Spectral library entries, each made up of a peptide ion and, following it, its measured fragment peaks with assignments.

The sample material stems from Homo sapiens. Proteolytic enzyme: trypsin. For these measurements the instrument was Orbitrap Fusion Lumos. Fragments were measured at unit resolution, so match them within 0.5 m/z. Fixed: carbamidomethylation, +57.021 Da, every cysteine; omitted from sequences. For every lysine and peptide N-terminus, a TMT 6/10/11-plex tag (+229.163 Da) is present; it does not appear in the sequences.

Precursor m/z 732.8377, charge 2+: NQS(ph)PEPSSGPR
230.4 : 23, 255.3 : 21 y2-NH3,
272.2 : 17 y2, 312.4 : 29,
316.3 : 13, 329.2 : 37 y3,
344.4 : 117 b1, 361.4 : 27,
398.3 : 14, 416.0 : 19,
416.7 : 35, 444.4 : 31 a2,
454.3 : 20 b2-H2O, 472.2 : 73 b2,
486.5 : 14, 490.5 : 26,
511.4 : 19, 523.1 : 25,
524.3 : 38, 541.2 : 999 b3-H3PO4,
542.0 : 35, 582.3 : 72 y6-H2O,
583.2 : 33 y6-H2O M+1, 599.7 : 22,
600.3 : 764 y6, 601.3 : 67 y6 M+1,
638.6 : 47 b4-H3PO4, 666.6 : 47,
668.9 : 62, 669.9 : 82,
675.1 : 631, 693.1 : 236,
712.9 : 57, 714.8 : 313,
724.0 : 360 precursor-H2O++, 767.3 : 453 b5-H3PO4,
785.1 : 42, 785.8 : 56,
808.4 : 28 y8-H2O, 825.8 : 20,
826.6 : 944 y8, 864.6 : 33 b6-H3PO4,
865.4 : 254 b5, 866.4 : 31 b5 M+1,
895.6 : 87 y9-H3PO4, 923.7 : 15,
933.5 : 12, 951.5 : 31 b7-H3PO4,
975.3 : 13, 994.6 : 14,
1005.4 : 15, 1006.6 : 32,
1023.4 : 52 y10-H3PO4, 1031.5 : 19,
1038.4 : 20 b8-H3PO4, 1095.5 : 13 b9-H3PO4,
1113.2 : 17, 1137.5 : 16,
1193.6 : 21 b9, 1208.9 : 35,
1209.8 : 21, 1210.5 : 22,
1211.5 : 68, 1212.6 : 56
How sure: 0.99